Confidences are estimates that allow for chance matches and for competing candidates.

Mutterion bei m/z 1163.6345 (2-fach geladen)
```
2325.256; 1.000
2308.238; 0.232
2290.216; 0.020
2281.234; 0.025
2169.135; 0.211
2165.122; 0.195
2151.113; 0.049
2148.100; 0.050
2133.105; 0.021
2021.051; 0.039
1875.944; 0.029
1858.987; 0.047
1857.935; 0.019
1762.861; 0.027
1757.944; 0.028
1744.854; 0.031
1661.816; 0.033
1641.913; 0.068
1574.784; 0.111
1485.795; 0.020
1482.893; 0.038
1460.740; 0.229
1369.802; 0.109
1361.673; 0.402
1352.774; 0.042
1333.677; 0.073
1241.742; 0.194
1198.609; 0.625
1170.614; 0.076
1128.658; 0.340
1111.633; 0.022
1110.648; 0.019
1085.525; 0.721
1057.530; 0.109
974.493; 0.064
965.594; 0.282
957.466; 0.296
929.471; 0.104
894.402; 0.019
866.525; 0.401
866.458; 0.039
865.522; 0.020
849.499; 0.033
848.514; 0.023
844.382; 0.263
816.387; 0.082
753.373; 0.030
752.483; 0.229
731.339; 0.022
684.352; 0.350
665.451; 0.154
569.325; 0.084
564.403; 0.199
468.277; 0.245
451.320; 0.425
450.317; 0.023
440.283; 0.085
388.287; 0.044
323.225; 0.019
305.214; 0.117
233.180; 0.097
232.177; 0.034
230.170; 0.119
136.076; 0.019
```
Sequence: (tmtpro)-YTDC(cam)LQLYVNSTLK(tmtpro) 0.99
Chemical formula: C92[13C]14H170N20[15N]4O31S | Mass error: +0.4 ppm | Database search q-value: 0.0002 | Protein's organism: Rattus norvegicus | Measured neutral mass: 2325.254 Da
Fragment ions: 451.32 y1; 564.40 y2; 665.45 y3; 752.48 y4; 866.53 y5; 965.59 y6; 1128.66 y7; 1241.74 y8; 1369.80 y9; 1482.89 y10; 1757.94 y12; 1858.99 y13; 468.28 b1; 569.33 b2; 684.35 b3; 844.38 b4; 957.47 b5; 1085.53 b6; 1198.61 b7; 1361.67 b8; 1460.74 b9; 1574.78 b10; 1661.82 b11; 1762.86 b12; 1875.94 b13; 848.51 y5-H2O; 849.50 y5-NH3; 1110.65 y7-H2O; 1111.63 y7-NH3; 1352.77 y9-NH3; 1744.85 b12-H2O; 1857.94 b13-H2O; 440.28 a1; 816.39 a4; 929.47 a5; 1057.53 a6; 1170.61 a7; 1333.68 a8; 136.08 Imm-Y; 305.21 tag ion

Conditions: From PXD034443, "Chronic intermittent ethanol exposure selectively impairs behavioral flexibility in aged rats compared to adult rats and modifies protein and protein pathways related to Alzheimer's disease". Sample organism: Rattus norvegicus. Recorded for this sample: material: hippocampus; time: aged (70 weeks old at start); tmt mix: ethanol gavage and water gavage rats; fraction: 11. Digested with trypsin. Which instrument? Q Exactive HF.